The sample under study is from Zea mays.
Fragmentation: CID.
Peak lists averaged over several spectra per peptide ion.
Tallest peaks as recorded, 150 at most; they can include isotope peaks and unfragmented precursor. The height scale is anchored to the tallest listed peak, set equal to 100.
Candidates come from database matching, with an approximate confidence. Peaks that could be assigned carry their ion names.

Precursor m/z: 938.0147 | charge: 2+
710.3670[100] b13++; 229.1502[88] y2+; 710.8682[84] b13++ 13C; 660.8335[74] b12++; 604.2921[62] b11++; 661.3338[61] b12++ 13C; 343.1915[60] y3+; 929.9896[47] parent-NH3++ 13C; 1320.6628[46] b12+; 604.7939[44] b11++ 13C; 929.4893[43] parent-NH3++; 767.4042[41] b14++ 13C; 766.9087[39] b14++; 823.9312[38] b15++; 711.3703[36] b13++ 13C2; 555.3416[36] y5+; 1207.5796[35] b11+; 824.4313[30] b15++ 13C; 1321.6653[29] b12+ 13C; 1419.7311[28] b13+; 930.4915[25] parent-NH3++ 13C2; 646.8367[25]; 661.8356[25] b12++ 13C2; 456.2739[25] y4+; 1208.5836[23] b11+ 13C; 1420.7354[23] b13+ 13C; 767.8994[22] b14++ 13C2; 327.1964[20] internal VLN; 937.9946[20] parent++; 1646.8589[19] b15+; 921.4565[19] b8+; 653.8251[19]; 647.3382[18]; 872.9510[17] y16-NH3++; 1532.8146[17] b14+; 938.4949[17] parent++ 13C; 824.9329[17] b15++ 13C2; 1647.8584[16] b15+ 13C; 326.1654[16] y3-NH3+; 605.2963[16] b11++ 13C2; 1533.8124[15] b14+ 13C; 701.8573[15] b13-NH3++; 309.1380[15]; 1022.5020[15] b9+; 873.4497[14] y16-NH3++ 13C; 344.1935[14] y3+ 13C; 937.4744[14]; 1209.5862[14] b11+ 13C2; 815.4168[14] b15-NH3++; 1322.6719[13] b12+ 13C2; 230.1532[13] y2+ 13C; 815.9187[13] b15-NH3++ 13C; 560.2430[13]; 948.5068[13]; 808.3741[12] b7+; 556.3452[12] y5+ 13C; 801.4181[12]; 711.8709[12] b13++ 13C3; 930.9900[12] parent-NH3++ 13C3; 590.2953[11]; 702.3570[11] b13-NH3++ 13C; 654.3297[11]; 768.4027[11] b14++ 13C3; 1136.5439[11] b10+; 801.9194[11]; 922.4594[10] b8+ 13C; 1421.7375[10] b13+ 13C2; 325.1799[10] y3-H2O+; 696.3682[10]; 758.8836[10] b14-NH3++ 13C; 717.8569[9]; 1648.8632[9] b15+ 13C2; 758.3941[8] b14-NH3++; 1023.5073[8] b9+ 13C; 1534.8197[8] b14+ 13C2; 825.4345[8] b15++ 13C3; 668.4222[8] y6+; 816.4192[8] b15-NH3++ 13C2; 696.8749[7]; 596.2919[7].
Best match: LEDAIEHLTNAIVLNPL
Est. probability: 99%
Other contenders: none
Molecular formula: C84H139N21O27 | Share of listed intensity explained: 90% | Cleavages seen: 9 of 16 | Residues whose order the peaks leave open: L1-H7, P16-L17